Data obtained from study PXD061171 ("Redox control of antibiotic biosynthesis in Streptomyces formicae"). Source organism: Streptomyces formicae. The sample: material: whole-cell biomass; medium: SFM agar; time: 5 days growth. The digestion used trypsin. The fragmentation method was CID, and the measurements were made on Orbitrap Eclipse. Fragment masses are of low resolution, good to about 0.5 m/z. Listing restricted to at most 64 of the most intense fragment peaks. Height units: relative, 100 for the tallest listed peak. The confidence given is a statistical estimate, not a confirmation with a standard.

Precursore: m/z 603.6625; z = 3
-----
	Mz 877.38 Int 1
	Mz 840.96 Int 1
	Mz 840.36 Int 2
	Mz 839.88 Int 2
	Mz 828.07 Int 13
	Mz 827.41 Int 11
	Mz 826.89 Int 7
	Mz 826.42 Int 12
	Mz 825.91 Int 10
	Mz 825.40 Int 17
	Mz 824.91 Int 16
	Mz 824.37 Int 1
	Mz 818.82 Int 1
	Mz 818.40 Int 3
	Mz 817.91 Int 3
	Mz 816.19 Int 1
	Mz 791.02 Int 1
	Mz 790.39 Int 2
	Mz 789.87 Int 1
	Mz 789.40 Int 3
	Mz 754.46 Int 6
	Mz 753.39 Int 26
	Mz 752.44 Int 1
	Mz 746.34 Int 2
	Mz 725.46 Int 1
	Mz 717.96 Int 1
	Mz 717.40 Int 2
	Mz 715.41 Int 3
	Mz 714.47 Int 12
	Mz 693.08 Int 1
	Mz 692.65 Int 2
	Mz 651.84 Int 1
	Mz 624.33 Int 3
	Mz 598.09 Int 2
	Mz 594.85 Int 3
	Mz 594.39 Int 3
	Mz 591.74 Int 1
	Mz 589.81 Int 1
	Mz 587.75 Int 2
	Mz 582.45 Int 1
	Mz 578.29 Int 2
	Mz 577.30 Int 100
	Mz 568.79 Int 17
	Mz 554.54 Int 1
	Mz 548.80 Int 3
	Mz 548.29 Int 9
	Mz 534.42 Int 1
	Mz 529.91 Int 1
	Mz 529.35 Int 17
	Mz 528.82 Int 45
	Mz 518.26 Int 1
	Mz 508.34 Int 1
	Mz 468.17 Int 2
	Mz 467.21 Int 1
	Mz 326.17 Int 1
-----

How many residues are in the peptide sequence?
Length: 14 residues.

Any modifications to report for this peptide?
Yes. What should be reported: a TMTpro tag on the N-terminus.

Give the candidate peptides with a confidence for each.
[TMTpro]-YGVEWRPVAAGSGR (99%)

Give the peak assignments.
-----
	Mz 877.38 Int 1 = n/a
	Mz 840.96 Int 1 = n/a
	Mz 840.36 Int 2 = n/a
	Mz 839.88 Int 2 = n/a
	Mz 828.07 Int 13 = n/a
	Mz 827.41 Int 11 = n/a
	Mz 826.89 Int 7 = n/a
	Mz 826.42 Int 12 = n/a
	Mz 825.91 Int 10 = n/a
	Mz 825.40 Int 17 = n/a
	Mz 824.91 Int 16 = n/a
	Mz 824.37 Int 1 = n/a
	Mz 818.82 Int 1 = n/a
	Mz 818.40 Int 3 = n/a
	Mz 817.91 Int 3 = b13^2+
	Mz 816.19 Int 1 = n/a
	Mz 791.02 Int 1 = n/a
	Mz 790.39 Int 2 = n/a
	Mz 789.87 Int 1 = n/a
	Mz 789.40 Int 3 = b12^2+
	Mz 754.46 Int 6 = b4 isotope
	Mz 753.39 Int 26 = b4
	Mz 752.44 Int 1 = n/a
	Mz 746.34 Int 2 = n/a
	Mz 725.46 Int 1 = n/a
	Mz 717.96 Int 1 = n/a
	Mz 717.40 Int 2 = n/a
	Mz 715.41 Int 3 = y8 isotope
	Mz 714.47 Int 12 = y8
	Mz 693.08 Int 1 = n/a
	Mz 692.65 Int 2 = n/a
	Mz 651.84 Int 1 = n/a
	Mz 624.33 Int 3 = b3
	Mz 598.09 Int 2 = n/a
	Mz 594.85 Int 3 = n/a
	Mz 594.39 Int 3 = n/a
	Mz 591.74 Int 1 = n/a
	Mz 589.81 Int 1 = n/a
	Mz 587.75 Int 2 = n/a
	Mz 582.45 Int 1 = n/a
	Mz 578.29 Int 2 = n/a
	Mz 577.30 Int 100 = n/a
	Mz 568.79 Int 17 = n/a
	Mz 554.54 Int 1 = n/a
	Mz 548.80 Int 3 = n/a
	Mz 548.29 Int 9 = b6^2+
	Mz 534.42 Int 1 = n/a
	Mz 529.91 Int 1 = n/a
	Mz 529.35 Int 17 = n/a
	Mz 528.82 Int 45 = y10^2+
	Mz 518.26 Int 1 = n/a
	Mz 508.34 Int 1 = n/a
	Mz 468.17 Int 2 = n/a
	Mz 467.21 Int 1 = n/a
	Mz 326.17 Int 1 = n/a
-----

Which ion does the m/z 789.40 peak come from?
m/z 789.40 = b12^2+; the first 12 residues (YGVEWRPVAAGS), charge 2+.

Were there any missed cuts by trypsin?
None were missed.

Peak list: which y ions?
y8 and y10.